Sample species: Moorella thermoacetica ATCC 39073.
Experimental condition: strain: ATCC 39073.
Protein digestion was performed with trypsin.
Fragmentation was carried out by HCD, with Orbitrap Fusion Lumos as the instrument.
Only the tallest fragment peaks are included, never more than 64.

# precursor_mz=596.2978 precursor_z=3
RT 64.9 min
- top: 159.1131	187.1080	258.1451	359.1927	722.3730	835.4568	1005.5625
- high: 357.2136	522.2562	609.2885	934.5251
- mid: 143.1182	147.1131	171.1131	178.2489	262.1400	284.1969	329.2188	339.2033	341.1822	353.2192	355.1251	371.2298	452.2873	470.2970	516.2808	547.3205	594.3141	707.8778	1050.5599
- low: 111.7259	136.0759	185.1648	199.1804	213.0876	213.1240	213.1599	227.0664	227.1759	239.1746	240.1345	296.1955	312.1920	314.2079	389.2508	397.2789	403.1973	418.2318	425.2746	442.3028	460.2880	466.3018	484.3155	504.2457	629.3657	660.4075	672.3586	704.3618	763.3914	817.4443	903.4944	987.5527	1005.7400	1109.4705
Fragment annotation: 389.2508 [y3 +LTR], 460.2880 [y4 +A], 547.3205 [y5 +S], 660.4075 [y6 +I], 903.4944 [y8 +NE], 1050.5599 [y9 +F], 594.3141 [y10^2 +H], 672.3586 [y12^2 +GV], 707.8778 [y13^2 +A], 763.3914 [y14-17^2], 227.0664 [b2-18], 355.1251 [b3-18], 1109.4705 [b10-18]
Candidate peptides:
* EDQAGVHFNEISALTR: probable, 90%
Elemental formula: C76H119N23O27; Calculated monoisotopic mass: 1785.8646 Da; Precursor mass error: +3.9 ppm; Share of listed intensity explained: 6%; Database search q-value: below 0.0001; Protein match: Anti-sigma-factor antagonist (STAS) domain protein (Moth_1475, Q2RIF4); Residues: 23-38; Protein's organism: Moorella thermoacetica; Precursor neutral mass: 1785.872 Da; Order not shown by the fragments: E1-Q3, G5-V6, N9-E10, L14-R16
Likely also present: SVAVLLSYPDK [z=2] - 147.1131 [y1], 187.1080 [b2], 258.1451 [b3], 262.1400 [y2], 357.2136 [b4], 359.1927 [y3], 470.2970 [b5], 522.2562 [y4], 609.2885 [y5], 722.3730 [y6], 835.4568 [y7], 934.5251 [y8], 1005.5625 [y9]